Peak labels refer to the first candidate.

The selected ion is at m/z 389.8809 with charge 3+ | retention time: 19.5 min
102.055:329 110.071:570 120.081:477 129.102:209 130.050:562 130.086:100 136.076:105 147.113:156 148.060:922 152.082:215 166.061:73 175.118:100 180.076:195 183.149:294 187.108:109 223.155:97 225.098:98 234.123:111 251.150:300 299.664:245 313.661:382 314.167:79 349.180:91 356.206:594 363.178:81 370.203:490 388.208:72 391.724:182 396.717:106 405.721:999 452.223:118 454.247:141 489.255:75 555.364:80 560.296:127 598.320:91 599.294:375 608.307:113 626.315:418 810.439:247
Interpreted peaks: immonium E = 102.055, immonium H = 110.071, y1-18 = 130.050, y1 = 148.060, a2 = 223.155, b2 = 251.150, b5^2 = 313.661, b5^2 isotope = 314.167, b6^2 = 370.203, b3 = 388.208, b7-18^2 = 396.717, b7^2 = 405.721, b8^2 = 454.247, b4 = 489.255, a5 = 598.320, b5-18 = 608.307, b5 = 626.315, b7 = 810.439
Peptide call: LHHTHIAPLE, very high
Modified residues: none; Theoretical neutral mass: 1166.6196 Da; Intensity explained: 59%; Backbone bonds with an ion: 8 of 9; Measured neutral mass: 1166.621 Da; Termini: one end was not made by the enzyme

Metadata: Sample details: run type: standard; material: synthetic tryptic peptide pool. Instrument used: Orbitrap Fusion ETD. Fragmentation used: HCD. Source: synthetic peptides.